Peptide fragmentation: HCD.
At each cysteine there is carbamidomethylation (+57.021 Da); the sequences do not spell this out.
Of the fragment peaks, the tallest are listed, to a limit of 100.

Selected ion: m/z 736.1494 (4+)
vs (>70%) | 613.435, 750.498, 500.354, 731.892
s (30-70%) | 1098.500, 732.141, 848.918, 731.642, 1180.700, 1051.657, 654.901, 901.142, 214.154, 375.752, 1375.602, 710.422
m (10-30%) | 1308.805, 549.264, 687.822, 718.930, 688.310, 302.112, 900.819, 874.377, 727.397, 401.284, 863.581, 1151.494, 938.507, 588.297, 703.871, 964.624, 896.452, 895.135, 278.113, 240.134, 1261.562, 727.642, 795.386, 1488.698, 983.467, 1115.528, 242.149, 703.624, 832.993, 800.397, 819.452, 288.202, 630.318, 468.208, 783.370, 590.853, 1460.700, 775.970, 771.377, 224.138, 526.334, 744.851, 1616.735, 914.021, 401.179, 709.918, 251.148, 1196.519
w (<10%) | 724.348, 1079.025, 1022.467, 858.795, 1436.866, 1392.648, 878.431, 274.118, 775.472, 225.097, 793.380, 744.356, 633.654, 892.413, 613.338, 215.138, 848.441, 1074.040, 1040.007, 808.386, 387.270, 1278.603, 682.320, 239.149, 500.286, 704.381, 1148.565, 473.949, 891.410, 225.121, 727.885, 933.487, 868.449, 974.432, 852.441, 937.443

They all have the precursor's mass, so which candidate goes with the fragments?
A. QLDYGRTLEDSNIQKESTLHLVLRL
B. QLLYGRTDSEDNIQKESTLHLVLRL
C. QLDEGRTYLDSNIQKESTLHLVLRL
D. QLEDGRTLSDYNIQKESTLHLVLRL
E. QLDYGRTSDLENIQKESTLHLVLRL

The answer is D, QLEDGRTLSDYNIQKESTLHLVLRL.

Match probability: 0.99
Ion assignments: 613.435: y5, 750.498: y6, 500.354: y4, 731.892: p-NH3^4, 1098.500: b10-NH3, 732.141: p-NH3^4 M+1, 731.642: p-H2O^4, 1180.700: y10, 1051.657: y9, 654.901: y11^2, 214.154: a2, 375.752: y6^2, 1375.602: b12-NH3, 710.422: y12-NH3^2, 1308.805: y11, 549.264: b10-H2O^2, 687.822: b12-H2O^2, 718.930: y12^2, 688.310: b12-NH3^2, 900.819: y23^3, 401.284: y3, 863.581: y7, 938.507: y24^3, 964.624: y8, 896.452: b8-NH3, 278.113: YN internal, 1261.562: b11-NH3, 1488.698: b13-NH3, 983.467: b9-NH3, 1115.528: b10, 242.149: b2, 800.397: b7, 819.452: y21^3, 288.202: y2, 468.208: b4-H2O, 783.370: b7-NH3, 590.853: y10^2, 224.138: b2-H2O, 526.334: y9^2, 744.851: b13-NH3^2, 1616.735: b14-NH3, 914.021: y15^2, 709.918: y12-H2O^2, 251.148: LH internal, 1436.866: y12, 1392.648: b12, 775.472: y13^2, 744.356: b13-H2O^2, 215.138: TL internal, 1040.007: b18^2, 808.386: b14-H2O^2, 1278.603: b11, 682.320: b6-NH3, 225.121: b2-NH3, 937.443: b16-NH3^2